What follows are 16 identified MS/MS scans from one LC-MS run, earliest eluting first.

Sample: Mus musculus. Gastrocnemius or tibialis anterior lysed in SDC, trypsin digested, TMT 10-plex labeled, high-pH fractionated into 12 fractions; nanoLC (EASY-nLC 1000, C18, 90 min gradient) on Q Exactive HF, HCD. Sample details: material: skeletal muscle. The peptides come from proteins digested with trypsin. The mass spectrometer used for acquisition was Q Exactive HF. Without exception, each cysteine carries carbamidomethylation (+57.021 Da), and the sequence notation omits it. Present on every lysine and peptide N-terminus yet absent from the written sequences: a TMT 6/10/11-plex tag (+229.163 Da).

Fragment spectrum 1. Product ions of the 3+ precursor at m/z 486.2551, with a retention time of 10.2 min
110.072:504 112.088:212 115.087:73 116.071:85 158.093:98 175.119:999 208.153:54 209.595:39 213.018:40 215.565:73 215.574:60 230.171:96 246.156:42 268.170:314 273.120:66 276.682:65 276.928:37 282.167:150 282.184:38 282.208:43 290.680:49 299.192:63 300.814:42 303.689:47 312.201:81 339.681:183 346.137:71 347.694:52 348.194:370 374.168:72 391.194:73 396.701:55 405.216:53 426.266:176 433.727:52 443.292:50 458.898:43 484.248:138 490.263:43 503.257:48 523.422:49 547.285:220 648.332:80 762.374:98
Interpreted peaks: 175.119 [y1 +R] | 391.194 [y3 +TD] | 490.263 [y4 +V] | 547.285 [y5 +G] | 648.332 [y6 +T] | 762.374 [y7 +N] | 443.292 [b2 +RG] | 290.680 [b3^2+ +H] | 348.194 [b4^2+ +D] | 405.216 [b5^2+ +N] | 484.248 [b7^2+ +TG] | 158.093 [y1-NH3] | 273.120 [y2-NH3] | 374.168 [y3-NH3] | 426.266 [b2-NH3] | 282.167 [b3-NH3^2+] | 339.681 [b4-NH3^2+] | 396.701 [b5-NH3^2+] | 110.072 [immonium H] | 112.088 [immonium R-NH3] | 230.171 [whole tag]
Top hit: RGHDNTGVTDR (0.99)
Explained intensity: 71%; Protein's organism: Mus musculus

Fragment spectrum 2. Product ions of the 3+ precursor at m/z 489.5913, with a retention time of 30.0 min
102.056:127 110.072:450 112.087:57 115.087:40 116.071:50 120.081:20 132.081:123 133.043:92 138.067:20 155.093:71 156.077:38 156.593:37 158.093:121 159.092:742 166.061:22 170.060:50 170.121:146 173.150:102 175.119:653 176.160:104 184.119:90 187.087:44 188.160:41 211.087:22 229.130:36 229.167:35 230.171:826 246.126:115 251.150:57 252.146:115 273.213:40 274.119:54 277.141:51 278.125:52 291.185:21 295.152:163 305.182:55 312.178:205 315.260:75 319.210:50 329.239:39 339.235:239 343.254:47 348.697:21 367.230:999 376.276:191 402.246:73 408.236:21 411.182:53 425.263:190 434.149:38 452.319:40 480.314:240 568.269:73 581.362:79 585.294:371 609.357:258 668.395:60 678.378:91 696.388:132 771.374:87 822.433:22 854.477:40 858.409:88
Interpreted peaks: 175.119 [y1 +R] | 312.178 [y2 +H] | 156.593 [y2^2+] | 425.263 [y3 +I] | 585.294 [y4 +C] | 771.374 [y5 +W] | 858.409 [y6 +S] | 367.230 [b1 +H] | 184.119 [b1^2+] | 480.314 [b2 +L] | 609.357 [b3 +E] | 305.182 [b3^2+] | 696.388 [b4 +S] | 348.697 [b4^2+] | 158.093 [y1-NH3] | 295.152 [y2-NH3] | 408.236 [y3-NH3] | 568.269 [y4-NH3] | 678.378 [b4-H2O] | 339.235 [a1] | 452.319 [a2] | 581.362 [a3] | 668.395 [a4] | 246.126 [int SW-CO] | 251.150 [int IH] | 274.119 [int SW] | 411.182 [int CIH] | 434.149 [int SWC] | 102.056 [immonium E] | 110.072 [immonium H] | 112.087 [immonium R-NH3] | 133.043 [immonium C(cam)] | 159.092 [immonium W] | 230.171 [whole tag]
Top hit: HLESWCIHR (0.99)
Explained intensity: 80%; Protein's organism: Mus musculus

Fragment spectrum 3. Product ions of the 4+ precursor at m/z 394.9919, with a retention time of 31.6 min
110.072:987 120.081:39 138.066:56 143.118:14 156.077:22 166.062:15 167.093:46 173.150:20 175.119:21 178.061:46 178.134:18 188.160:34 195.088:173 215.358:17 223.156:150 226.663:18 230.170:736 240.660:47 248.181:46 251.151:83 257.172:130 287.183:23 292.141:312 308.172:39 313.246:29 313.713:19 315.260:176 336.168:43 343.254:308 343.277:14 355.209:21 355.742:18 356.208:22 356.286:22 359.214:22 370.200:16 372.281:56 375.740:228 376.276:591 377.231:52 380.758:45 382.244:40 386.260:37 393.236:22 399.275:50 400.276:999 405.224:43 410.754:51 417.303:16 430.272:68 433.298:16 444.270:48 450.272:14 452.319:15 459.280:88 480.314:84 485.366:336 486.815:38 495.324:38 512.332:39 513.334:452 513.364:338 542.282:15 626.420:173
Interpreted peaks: 376.276 [y1 +K] | 513.334 [y2 +H] | 257.172 [y2^2+] | 626.420 [y3 +I] | 313.713 [y3^2+] | 382.244 [y4^2+ +H] | 410.754 [y5^2+ +G] | 459.280 [y6^2+ +P] | 343.254 [b1 +I] | 400.276 [b2 +G] | 513.364 [b3 +I] | 495.324 [y2-H2O] | 315.260 [a1] | 372.281 [a2] | 485.366 [a3] | 167.093 [int GH-CO] | 195.088 [int GH] | 223.156 [int HI-CO] | 251.151 [int HI] | 292.141 [int PGH] | 308.172 [int GHI] | 405.224 [int PGHI] | 542.282 [int PGHIH] | 110.072 [immonium H] | 230.170 [whole tag]
Top hit: IGIM(ox)PGHIHK (0.99)
Explained intensity: 82%; Protein's organism: Mus musculus

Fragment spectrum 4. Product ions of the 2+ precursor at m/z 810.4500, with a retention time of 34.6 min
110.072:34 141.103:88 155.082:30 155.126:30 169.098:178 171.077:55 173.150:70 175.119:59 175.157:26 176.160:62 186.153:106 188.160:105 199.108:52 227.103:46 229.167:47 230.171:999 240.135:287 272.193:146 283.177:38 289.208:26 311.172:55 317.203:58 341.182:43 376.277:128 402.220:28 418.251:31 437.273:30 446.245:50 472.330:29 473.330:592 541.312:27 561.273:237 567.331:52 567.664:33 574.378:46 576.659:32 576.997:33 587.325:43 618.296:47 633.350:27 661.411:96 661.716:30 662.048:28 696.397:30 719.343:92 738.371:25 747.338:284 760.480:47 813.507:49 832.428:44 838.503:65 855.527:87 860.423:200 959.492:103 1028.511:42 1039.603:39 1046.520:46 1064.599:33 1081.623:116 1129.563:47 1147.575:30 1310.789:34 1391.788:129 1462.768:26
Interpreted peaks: 376.277 [y1 +K] | 473.330 [y2 +P] | 574.378 [y3 +T] | 661.411 [y4 +S] | 760.480 [y5 +V] | 317.203 [b1 +S] | 446.245 [b2 +E] | 561.273 [b3 +D] | 618.296 [b4 +G] | 747.338 [b5 +E] | 860.423 [b6 +I] | 959.492 [b7 +V] | 1046.520 [b8 +S] | 1147.575 [b9 +T] | 1028.511 [b8-H2O] | 1129.563 [b9-H2O] | 289.208 [a1] | 418.251 [a2] | 719.343 [a5] | 832.428 [a6] | 230.171 [whole tag]
Top hit: SEDGEIVSTPK (0.99)
Explained intensity: 56%; Protein's organism: Mus musculus

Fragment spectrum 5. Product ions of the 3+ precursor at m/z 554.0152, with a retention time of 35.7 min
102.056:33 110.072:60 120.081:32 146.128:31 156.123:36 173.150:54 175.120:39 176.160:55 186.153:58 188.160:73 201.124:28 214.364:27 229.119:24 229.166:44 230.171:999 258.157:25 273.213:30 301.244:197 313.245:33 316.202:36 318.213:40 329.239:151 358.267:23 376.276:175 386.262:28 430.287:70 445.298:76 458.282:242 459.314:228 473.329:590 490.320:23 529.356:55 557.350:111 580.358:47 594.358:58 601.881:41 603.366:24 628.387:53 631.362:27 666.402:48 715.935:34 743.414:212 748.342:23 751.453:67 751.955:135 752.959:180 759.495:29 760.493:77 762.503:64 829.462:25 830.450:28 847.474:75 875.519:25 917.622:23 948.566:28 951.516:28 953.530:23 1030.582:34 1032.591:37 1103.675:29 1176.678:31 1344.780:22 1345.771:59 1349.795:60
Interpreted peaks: 376.276 [y1 +K] | 473.329 [y2 +P] | 917.622 [y4 +SK] | 459.314 [y4^2+] | 1103.675 [y6 +AD] | 601.881 [y7^2+ +V] | 666.402 [y8^2+ +E] | 329.239 [b1 +V] | 458.282 [b2 +E] | 557.350 [b3 +V] | 628.387 [b4 +A] | 743.414 [b5 +D] | 830.450 [b6 +S] | 594.358 [b7^2+ +K] | 358.267 [y1-H2O] | 301.244 [a1] | 430.287 [a2] | 529.356 [a3] | 201.124 [int EV-CO] | 229.119 [int EV] | 445.298 [int SK] | 631.362 [int ADSK] | 102.056 [immonium E] | 230.171 [whole tag]
Top hit: VEVADSKPK (0.99)
Explained intensity: 66%; Protein's organism: Mus musculus

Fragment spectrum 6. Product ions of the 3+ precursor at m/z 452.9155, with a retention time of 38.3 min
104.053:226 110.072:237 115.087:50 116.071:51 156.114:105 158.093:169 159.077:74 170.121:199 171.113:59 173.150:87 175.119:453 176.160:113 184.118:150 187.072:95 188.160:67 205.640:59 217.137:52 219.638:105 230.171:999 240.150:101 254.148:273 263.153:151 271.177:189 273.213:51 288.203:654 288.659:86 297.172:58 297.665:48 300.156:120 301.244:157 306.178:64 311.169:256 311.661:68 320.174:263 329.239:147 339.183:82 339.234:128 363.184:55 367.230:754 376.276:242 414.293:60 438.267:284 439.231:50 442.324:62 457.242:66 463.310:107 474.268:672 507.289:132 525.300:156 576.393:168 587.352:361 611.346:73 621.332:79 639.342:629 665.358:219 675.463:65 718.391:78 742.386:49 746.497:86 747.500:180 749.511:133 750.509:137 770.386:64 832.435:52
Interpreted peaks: 175.119 [y1 +R] | 288.203 [y2 +L] | 474.268 [y4 +GE] | 587.352 [y5 +L] | 718.391 [y6 +M] | 832.435 [y7 +N] | 367.230 [b1 +H] | 184.118 [b1^2+] | 438.267 [b2 +A] | 219.638 [b2^2+] | 525.300 [b3 +S] | 263.153 [b3^2+] | 639.342 [b4 +N] | 320.174 [b4^2+] | 770.386 [b5 +M] | 158.093 [y1-NH3] | 271.177 [y2-NH3] | 457.242 [y4-NH3] | 507.289 [b3-H2O] | 254.148 [b3-H2O^2+] | 621.332 [b4-H2O] | 311.169 [b4-H2O^2+] | 311.661 [b4-NH3^2+] | 339.234 [a1] | 611.346 [a4] | 742.386 [a5] | 159.077 [int AS] | 171.113 [int LG] | 187.072 [int GE] | 300.156 [int LGE] | 104.053 [immonium M] | 110.072 [immonium H] | 230.171 [whole tag]
Top hit: HASNMLGELR (0.99)
Explained intensity: 72%; Protein's organism: Mus musculus

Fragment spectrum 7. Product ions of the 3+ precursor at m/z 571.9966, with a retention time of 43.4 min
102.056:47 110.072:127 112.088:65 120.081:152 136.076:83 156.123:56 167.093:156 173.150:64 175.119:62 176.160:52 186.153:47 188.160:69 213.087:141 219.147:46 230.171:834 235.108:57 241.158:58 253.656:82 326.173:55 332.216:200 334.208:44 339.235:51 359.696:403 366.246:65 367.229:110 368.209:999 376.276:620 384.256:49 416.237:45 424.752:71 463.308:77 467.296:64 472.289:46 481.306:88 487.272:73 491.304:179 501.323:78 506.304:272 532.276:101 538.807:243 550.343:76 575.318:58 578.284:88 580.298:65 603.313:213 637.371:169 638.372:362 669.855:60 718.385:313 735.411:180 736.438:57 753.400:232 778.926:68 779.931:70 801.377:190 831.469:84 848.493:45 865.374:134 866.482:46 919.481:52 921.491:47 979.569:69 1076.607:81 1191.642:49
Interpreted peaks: 376.276 [y1 +K] | 491.304 [y2 +D] | 638.372 [y3 +F] | 753.400 [y4 +D] | 866.482 [y5 +I] | 979.569 [y6 +L] | 1191.642 [y8 +PD] | 367.229 [b1 +H] | 735.411 [b4 +RPD] | 368.209 [b4^2+] | 848.493 [b5 +L] | 424.752 [b5^2+] | 1076.607 [b7 +ID] | 538.807 [b7^2+] | 669.855 [b9^2+ +FD] | 506.304 [b2-NH3] | 253.656 [b2-NH3^2+] | 718.385 [b4-NH3] | 359.696 [b4-NH3^2+] | 831.469 [b5-NH3] | 416.237 [b5-NH3^2+] | 472.289 [b6-H2O^2+] | 339.235 [a1] | 213.087 [int PD] | 326.173 [int PDL] | 110.072 [immonium H] | 112.088 [immonium R-NH3] | 120.081 [immonium F] | 230.171 [whole tag]
Top hit: HRPDLIDFDK (0.99)
Explained intensity: 67%
Probably co-isolated: GMGGAM(ox)DLVSSSK, charge 3, m/z 571.97; its peaks: 463.308 [y2] | 532.276 [b4] | 550.343 [y3] | 603.313 [b5] | 637.371 [y4] | 736.438 [y5] | 865.374 [b7]

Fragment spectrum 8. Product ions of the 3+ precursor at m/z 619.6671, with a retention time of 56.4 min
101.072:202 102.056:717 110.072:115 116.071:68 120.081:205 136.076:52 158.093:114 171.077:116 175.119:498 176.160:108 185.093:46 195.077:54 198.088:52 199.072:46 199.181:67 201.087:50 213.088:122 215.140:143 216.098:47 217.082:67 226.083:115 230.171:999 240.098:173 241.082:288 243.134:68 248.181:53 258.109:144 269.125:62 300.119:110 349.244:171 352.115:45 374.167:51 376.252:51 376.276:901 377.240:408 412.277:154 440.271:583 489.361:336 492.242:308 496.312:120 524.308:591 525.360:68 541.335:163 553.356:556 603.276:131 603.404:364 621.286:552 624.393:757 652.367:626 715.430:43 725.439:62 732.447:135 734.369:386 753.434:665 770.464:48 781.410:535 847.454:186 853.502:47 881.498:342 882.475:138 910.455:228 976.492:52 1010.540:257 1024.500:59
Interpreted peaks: 376.276 [y1 +K] | 489.361 [y2 +L] | 603.404 [y3 +N] | 732.447 [y4 +E] | 377.240 [b1 +F] | 524.308 [b2 +F] | 652.367 [b3 +Q] | 781.410 [b4 +E] | 910.455 [b5 +E] | 1024.500 [b6 +N] | 349.244 [a1] | 496.312 [a2] | 101.072 [immonium Q] | 102.056 [immonium E] | 120.081 [immonium F] | 230.171 [whole tag]
Top hit: FFQEENTENLK (0.99)
Explained intensity: 44%; Protein's organism: Mus musculus

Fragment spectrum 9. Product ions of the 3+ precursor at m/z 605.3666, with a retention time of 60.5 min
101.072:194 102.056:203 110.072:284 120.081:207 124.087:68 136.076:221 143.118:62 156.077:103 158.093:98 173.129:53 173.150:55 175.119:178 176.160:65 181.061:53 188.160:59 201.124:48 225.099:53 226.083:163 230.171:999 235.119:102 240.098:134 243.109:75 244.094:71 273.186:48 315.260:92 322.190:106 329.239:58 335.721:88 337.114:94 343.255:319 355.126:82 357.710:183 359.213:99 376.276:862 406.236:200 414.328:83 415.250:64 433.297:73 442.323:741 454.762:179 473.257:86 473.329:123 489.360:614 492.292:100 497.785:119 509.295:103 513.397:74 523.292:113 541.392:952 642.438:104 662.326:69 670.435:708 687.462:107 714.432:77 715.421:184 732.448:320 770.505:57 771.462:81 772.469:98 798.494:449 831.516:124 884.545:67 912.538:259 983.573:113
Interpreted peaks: 376.276 [y1 +K] | 489.360 [y2 +L] | 732.448 [y4 +QD] | 831.516 [y5 +V] | 343.255 [b1 +L] | 442.323 [b2 +V] | 541.392 [b3 +V] | 670.435 [b4 +E] | 798.494 [b5 +Q] | 912.538 [b6 +N] | 983.573 [b7 +A] | 714.432 [y4-H2O] | 715.421 [y4-NH3] | 884.545 [y6-H2O] | 315.260 [a1] | 414.328 [a2] | 513.397 [a3] | 642.438 [a4] | 243.109 [int QN] | 244.094 [int QD] | 101.072 [immonium Q] | 102.056 [immonium E] | 230.171 [whole tag]
Top hit: LVVEQNAVQDLK (0.99)
Explained intensity: 64%; Protein's organism: Mus musculus

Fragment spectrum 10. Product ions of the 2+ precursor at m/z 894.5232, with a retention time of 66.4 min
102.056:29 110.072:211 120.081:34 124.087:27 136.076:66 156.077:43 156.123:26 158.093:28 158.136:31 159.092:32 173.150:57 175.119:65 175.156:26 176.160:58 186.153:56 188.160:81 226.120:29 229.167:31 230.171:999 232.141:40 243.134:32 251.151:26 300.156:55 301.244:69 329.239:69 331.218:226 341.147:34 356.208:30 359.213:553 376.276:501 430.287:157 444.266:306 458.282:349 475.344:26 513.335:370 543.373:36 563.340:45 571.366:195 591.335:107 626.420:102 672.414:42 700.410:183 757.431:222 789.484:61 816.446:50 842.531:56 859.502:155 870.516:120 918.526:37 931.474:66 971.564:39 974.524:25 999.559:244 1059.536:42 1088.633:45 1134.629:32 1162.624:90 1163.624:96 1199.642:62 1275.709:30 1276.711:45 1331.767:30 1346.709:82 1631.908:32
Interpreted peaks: 376.276 [y1 +K] | 513.335 [y2 +H] | 626.420 [y3 +L] | 789.484 [y4 +Y] | 918.526 [y5 +E] | 1088.633 [y7 +GL] | 359.213 [b1 +E] | 458.282 [b2 +V] | 571.366 [b3 +L] | 700.410 [b4 +E] | 757.431 [b5 +G] | 870.516 [b6 +L] | 999.559 [b7 +E] | 1162.624 [b8 +Y] | 1275.709 [b9 +L] | 331.218 [a1] | 430.287 [a2] | 543.373 [a3] | 672.414 [a4] | 971.564 [a7] | 1134.629 [a8] | 243.134 [int LE] | 251.151 [int LH] | 300.156 [int LEG] | 102.056 [immonium E] | 110.072 [immonium H] | 136.076 [immonium Y] | 230.171 [whole tag] | 1163.624 [b8 iso1] | 1276.711 [b9 iso1]
Top hit: EVLEGLEYLHK (0.99)
Explained intensity: 73%
Probably co-isolated: VDFPQDQLATLTGR, charge 2, m/z 895.49; its peaks: 175.119 [y1] | 232.141 [y2] | 444.266 [b2] | 591.335 [b3] | 816.446 [b5] | 859.502 [y8] | 931.474 [b6] | 974.524 [y9] | 1059.536 [b7] | 1199.642 [y11] | 1346.709 [y12]

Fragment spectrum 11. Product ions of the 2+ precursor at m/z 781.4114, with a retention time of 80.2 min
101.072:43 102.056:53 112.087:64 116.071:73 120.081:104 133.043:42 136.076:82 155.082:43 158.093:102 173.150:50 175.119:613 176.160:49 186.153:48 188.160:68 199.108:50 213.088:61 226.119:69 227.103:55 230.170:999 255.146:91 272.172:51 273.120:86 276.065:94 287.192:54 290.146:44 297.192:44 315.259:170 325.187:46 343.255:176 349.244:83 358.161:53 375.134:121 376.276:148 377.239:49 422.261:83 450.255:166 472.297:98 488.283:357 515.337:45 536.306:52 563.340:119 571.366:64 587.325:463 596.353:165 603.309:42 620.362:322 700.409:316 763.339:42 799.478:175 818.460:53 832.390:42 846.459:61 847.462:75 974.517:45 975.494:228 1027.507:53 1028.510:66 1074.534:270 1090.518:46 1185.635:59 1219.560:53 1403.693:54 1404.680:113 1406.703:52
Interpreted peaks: 175.119 [y1 +R] | 290.146 [y2 +D] | 488.283 [y4 +VV] | 603.309 [y5 +D] | 763.339 [y6 +C] | 975.494 [y8 +LV] | 1090.518 [y9 +D] | 1219.560 [y10 +E] | 343.255 [b1 +L] | 472.297 [b2 +E] | 587.325 [b3 +D] | 700.409 [b4 +L] | 799.478 [b5 +V] | 1074.534 [b7 +CD] | 158.093 [y1-NH3] | 273.120 [y2-NH3] | 315.259 [a1] | 276.065 [int CD] | 358.161 [int EDL] | 375.134 [int VCD] | 102.056 [immonium E] | 112.087 [immonium R-NH3] | 133.043 [immonium C(cam)] | 230.170 [whole tag]
Top hit: LEDLVCDVVDR (0.99)
Explained intensity: 61%; Protein's organism: Mus musculus

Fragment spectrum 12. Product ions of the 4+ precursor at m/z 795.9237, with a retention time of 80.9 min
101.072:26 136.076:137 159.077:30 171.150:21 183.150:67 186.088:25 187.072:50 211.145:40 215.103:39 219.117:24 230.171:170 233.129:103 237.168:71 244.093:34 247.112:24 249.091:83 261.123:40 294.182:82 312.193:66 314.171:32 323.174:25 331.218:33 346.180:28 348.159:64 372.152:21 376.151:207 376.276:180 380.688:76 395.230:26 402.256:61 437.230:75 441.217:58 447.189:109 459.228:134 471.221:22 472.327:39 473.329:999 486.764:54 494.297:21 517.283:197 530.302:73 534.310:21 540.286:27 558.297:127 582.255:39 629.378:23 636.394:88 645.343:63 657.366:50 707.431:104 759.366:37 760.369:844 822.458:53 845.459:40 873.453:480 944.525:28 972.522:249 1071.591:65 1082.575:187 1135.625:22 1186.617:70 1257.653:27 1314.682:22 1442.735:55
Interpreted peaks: 376.276 [y1 +K] | 473.329 [y2 +P] | 237.168 [y2^2+] | 636.394 [y3 +Y] | 707.431 [y4 +A] | 822.458 [y5 +D] | 1082.575 [y7 +PY] | 331.218 [b1 +T] | 402.256 [b2 +A] | 517.283 [b3 +D] | 645.343 [b4 +Q] | 760.369 [b5 +D] | 873.453 [b6 +L] | 972.522 [b7 +V] | 1071.591 [b8 +V] | 1186.617 [b9 +D] | 1257.653 [b10 +A] | 1314.682 [b11 +G] | 1442.735 [b12 +Q] | 845.459 [a6] | 944.525 [a7] | 159.077 [int AD-CO] | 183.150 [int PL-CO] | 186.088 [int GQ] | 187.072 [int AD] | 211.145 [int PL] | 215.103 [int VD] | 219.117 [int M(ox)V-CO] | 233.129 [int PY-CO] | 244.093 [int DQ] | 247.112 [int M(ox)V] | 249.091 [int TM(ox)] | 261.123 [int PY] | 294.182 [int PLT-H2O] | 312.193 [int PLT] | 314.171 [int VVD] | 346.180 [int M(ox)VV] | 348.159 [int TM(ox)V] | 372.152 [int DAGQ] | 376.151 [int PYD] | 447.189 [int PYDA] | 459.228 [int PLTM(ox)] | 558.297 [int PLTM(ox)V] | 657.366 [int PLTM(ox)VV] | 101.072 [immonium Q] | 136.076 [immonium Y] | 230.171 [whole tag]
Top hit: TADQDLVVDAGQPLTM(ox)VVPYDAYPK (0.99)
Explained intensity: 90%; Protein's organism: Mus musculus

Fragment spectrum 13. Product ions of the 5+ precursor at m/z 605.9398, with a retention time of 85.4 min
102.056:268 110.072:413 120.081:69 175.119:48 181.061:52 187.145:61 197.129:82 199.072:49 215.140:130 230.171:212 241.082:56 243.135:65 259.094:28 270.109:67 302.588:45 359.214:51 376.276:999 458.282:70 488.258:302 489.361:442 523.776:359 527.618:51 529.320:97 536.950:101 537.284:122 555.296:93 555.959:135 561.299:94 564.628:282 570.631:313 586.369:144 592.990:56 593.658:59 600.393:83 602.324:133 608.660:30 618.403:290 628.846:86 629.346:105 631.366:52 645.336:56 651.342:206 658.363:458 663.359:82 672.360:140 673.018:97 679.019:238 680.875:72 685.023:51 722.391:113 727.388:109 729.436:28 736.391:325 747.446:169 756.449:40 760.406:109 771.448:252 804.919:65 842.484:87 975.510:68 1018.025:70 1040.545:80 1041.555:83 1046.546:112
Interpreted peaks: 376.276 [y1 +K] | 489.361 [y2 +I] | 618.403 [y3 +E] | 747.446 [y4 +E] | 975.510 [b7] | 488.258 [b7^2+] | 1046.546 [b8 +A] | 523.776 [b8^2+] | 628.846 [b10^2+ +PL] | 672.360 [b11^2+ +S] | 736.391 [b12^2+ +Q] | 804.919 [b13^2+ +H] | 536.950 [b13^3+] | 570.631 [b14^3+ +T] | 651.342 [b16^3+ +LE] | 685.023 [b17^3+ +T] | 760.406 [b19^3+ +LL] | 600.393 [y3-H2O] | 729.436 [y4-H2O] | 529.320 [y7-NH3^2+] | 663.359 [b11-H2O^2+] | 727.388 [b12-H2O^2+] | 1018.025 [b17-H2O^2+] | 187.145 [int TL-CO] | 197.129 [int TL-H2O] | 215.140 [int TL] | 241.082 [int EE-H2O] | 243.135 [int LE] | 259.094 [int EE] | 102.056 [immonium E] | 110.072 [immonium H] | 230.171 [whole tag] | 537.284 [b13^3+ iso1] | 629.346 [b10^2+ iso1]
Top hit: RSQSASEAPLSQHTLETLLEEIK (0.99)
Explained intensity: 66%; Protein's organism: Mus musculus

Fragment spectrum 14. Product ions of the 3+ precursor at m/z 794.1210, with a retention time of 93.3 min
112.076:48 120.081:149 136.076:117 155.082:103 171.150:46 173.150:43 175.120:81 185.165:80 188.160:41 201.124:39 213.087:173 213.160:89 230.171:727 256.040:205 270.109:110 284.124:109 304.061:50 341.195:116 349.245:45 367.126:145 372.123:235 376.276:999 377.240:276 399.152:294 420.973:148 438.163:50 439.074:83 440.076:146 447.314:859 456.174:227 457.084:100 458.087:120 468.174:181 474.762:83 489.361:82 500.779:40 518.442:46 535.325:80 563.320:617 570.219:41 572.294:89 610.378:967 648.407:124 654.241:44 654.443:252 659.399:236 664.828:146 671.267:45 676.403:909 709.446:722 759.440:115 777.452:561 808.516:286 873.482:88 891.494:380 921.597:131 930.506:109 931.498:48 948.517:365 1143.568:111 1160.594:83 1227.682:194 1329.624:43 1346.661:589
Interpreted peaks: 376.276 [y1 +K] | 447.314 [y2 +A] | 610.378 [y3 +Y] | 709.446 [y4 +V] | 808.516 [y5 +V] | 921.597 [y6 +L] | 377.240 [b1 +F] | 563.320 [b2 +W] | 676.403 [b3 +I] | 777.452 [b4 +T] | 891.494 [b5 +N] | 948.517 [b6 +G] | 1160.594 [b8 +PD] | 1346.661 [b10 +AD] | 759.440 [b4-H2O] | 873.482 [b5-H2O] | 930.506 [b6-H2O] | 931.498 [b6-NH3] | 1143.568 [b8-NH3] | 1329.624 [b10-NH3] | 349.245 [a1] | 535.325 [a2] | 648.407 [a3] | 155.082 [int GP] | 185.165 [int LV-CO] | 213.087 [int PD] | 213.160 [int LV] | 270.109 [int GPD] | 284.124 [int PDA] | 399.152 [int PDAD] | 120.081 [immonium F] | 136.076 [immonium Y] | 230.171 [whole tag]
Top hit: FWITNGPDADILVVYAK (0.99)
Explained intensity: 75%; Protein's organism: Mus musculus

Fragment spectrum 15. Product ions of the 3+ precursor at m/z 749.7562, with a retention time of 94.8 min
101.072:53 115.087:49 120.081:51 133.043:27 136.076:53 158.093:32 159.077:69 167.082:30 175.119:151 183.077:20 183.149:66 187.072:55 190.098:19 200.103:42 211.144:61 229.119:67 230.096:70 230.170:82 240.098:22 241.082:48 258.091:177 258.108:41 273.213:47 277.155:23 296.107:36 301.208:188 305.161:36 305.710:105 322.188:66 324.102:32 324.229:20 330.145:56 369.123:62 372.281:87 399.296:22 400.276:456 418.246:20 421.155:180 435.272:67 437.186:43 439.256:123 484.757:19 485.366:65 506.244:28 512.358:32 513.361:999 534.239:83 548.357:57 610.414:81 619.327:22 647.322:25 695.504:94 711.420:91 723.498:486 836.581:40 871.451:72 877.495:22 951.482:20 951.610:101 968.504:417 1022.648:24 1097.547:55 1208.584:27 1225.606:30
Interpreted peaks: 175.119 [y1 +R] | 322.188 [y2 +F] | 435.272 [y3 +L] | 548.357 [y4 +L] | 711.420 [y5 +Y] | 871.451 [y6 +C] | 968.504 [y7 +P] | 484.757 [y7^2+] | 1097.547 [y8 +E] | 1225.606 [y9 +Q] | 301.208 [b1 +A] | 400.276 [b2 +V] | 513.361 [b3 +L] | 610.414 [b4 +P] | 723.498 [b5 +L] | 836.581 [b6 +L] | 951.610 [b7 +D] | 1022.648 [b8 +A] | 158.093 [y1-NH3] | 305.161 [y2-NH3] | 418.246 [y3-NH3] | 951.482 [y7-NH3] | 1208.584 [y9-NH3] | 273.213 [a1] | 372.281 [a2] | 485.366 [a3] | 695.504 [a5] | 159.077 [int DA-CO] | 183.149 [int LP-CO] | 187.072 [int DA] | 200.103 [int AQ] | 211.144 [int LP] | 229.119 [int LD] | 230.096 [int PC-CO] | 240.098 [int QE-H2O] | 258.091 [int PC] | 258.108 [int QE] | 277.155 [int YL] | 296.107 [int CY-CO] | 324.102 [int CY] | 324.229 [int LPL] | 421.155 [int PCY] | 437.186 [int CYL] | 439.256 [int PLLD] | 534.239 [int PCYL] | 647.322 [int PCYLL] | 101.072 [immonium Q] | 120.081 [immonium F] | 133.043 [immonium C(cam)] | 136.076 [immonium Y] | 230.170 [whole tag]
Top hit: AVLPLLDAQEPCYLLFR (0.99)
Explained intensity: 91%; Protein's organism: Mus musculus

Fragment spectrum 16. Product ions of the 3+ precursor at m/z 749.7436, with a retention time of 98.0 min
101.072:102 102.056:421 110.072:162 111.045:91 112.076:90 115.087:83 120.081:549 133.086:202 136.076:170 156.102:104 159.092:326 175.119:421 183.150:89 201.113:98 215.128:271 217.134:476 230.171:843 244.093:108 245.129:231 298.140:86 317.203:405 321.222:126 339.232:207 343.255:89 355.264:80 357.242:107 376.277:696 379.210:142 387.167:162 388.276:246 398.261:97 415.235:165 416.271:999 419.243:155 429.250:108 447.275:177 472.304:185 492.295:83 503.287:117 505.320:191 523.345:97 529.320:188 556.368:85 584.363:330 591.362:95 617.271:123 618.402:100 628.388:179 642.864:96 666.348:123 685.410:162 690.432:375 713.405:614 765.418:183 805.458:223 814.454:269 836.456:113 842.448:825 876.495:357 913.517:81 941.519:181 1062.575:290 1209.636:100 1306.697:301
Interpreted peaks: 175.119 [y1 +R] | 379.210 [y3 +GF] | 492.295 [y4 +L] | 591.362 [y5 +V] | 690.432 [y6 +V] | 805.458 [y7 +D] | 876.495 [y8 +A] | 1062.575 [y9 +W] | 1209.636 [y10 +F] | 1306.697 [y11 +P] | 317.203 [b1 +S] | 416.271 [b2 +V] | 584.363 [b4 +PA] | 713.405 [b5 +E] | 842.448 [b6 +E] | 941.519 [b7 +V] | 398.261 [b2-H2O] | 388.276 [a2] | 556.368 [a4] | 685.410 [a5] | 814.454 [a6] | 913.517 [a7] | 217.134 [int PF-CO] | 245.129 [int PF] | 298.140 [int PAE] | 617.271 [int PFWAD] | 102.056 [immonium E] | 120.081 [immonium F] | 159.092 [immonium W] | 230.171 [whole tag]
Top hit: SVPAEEVPFWADVVLGFR (0.99)
Explained intensity: 65%; Protein's organism: Mus musculus